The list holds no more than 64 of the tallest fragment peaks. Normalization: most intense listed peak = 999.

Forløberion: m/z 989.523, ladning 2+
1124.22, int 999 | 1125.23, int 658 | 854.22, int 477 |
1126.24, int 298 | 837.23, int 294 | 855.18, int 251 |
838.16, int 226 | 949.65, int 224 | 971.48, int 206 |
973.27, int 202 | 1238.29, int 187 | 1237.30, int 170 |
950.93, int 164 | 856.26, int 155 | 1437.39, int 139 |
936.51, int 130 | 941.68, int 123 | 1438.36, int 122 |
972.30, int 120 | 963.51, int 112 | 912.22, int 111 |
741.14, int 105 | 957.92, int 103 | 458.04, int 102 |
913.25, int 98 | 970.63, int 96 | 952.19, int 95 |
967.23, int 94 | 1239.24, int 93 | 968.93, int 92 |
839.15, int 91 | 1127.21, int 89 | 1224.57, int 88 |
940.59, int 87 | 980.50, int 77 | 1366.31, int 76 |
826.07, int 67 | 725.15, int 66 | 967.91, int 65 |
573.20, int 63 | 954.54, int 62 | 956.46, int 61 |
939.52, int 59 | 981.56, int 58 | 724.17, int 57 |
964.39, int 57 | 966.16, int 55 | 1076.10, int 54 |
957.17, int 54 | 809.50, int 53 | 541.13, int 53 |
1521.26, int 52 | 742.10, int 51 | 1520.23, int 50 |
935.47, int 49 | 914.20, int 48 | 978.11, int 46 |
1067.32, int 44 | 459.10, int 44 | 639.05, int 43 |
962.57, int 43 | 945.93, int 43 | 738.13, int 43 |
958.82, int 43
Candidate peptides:
* VVENVAELPDPELDPTIK | 0.99
Formula: C88H144N20O31
Calculated monoisotopic mass: 1977.0306 Da
Explained intensity: 45%
Backbone bonds with an ion: 6 of 17
Precursor neutral mass: 1977.031 Da
Order not fixed by the main ion series: V1-V5, A6-E7, P9-D10, P11-L13, P15-K18
Interpreted peaks:
y10: 1124.22
y10 iso1: 1125.23
b8: 854.22
b8-NH3: 837.23
b8 iso1: 855.18
y11: 1237.30
y13: 1437.39
y13 iso1: 1438.36
y8: 912.22
b7: 741.14
y4: 458.04
precursor-H2O++: 980.50
y5: 573.20
b7-NH3: 724.17
b5: 541.13
b7 iso1: 742.10

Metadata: Proteins were cut into peptides with trypsin. Fragmentation: CID. The fragment scans are low resolution (about ±0.5 m/z).